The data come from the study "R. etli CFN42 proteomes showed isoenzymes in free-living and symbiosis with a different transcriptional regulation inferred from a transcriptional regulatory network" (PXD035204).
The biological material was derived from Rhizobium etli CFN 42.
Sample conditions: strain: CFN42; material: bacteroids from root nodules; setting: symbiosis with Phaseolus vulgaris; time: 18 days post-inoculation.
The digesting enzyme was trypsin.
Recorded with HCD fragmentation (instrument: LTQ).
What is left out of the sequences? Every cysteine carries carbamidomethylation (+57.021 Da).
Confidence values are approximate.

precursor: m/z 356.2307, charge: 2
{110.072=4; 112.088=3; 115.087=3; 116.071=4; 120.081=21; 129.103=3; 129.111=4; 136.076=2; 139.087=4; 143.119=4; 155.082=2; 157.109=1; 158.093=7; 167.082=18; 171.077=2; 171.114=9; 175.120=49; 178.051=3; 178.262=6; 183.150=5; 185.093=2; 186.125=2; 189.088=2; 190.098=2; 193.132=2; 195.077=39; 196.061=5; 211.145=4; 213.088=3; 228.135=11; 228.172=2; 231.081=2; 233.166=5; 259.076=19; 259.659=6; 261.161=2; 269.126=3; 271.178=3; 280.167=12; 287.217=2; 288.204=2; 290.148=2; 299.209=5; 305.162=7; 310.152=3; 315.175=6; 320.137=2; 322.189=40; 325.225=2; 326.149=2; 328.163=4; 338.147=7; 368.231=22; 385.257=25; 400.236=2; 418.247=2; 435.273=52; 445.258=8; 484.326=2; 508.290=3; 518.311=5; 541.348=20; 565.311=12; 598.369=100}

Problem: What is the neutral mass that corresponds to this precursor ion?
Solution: The value is 710.447 Da, the product of (m/z − 1.00728) and 2.

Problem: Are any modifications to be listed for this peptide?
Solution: The answer is no.

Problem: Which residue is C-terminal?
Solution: That is arginine (R).

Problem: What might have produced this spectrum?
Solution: IGGVPLR - near certain, 99%

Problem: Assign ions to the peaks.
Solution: 175.120: y_1 +R, 288.204: y_2 +L, 385.257: y_3 +P, 484.326: y_4 +V, 541.348: y_5 +G, 271.178: y_5^2+, 598.369: y_6 +G, 171.114: b_2 +IG, 228.135: b_3 +G, 157.109: y_1-18, 158.093: y_1-17, 368.231: y_3-17, 143.119: a_2, 183.150: PL-28 internal, 211.145: PL internal, 112.088: imm(R-17)

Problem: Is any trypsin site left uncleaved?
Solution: No site was missed.

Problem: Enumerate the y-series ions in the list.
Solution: y1, y2, y3, y4, y5 and y6.

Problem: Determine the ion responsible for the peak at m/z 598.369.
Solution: Identity of m/z 598.369: y_6 - the last 6 residues (GGVPLR), charge 1+.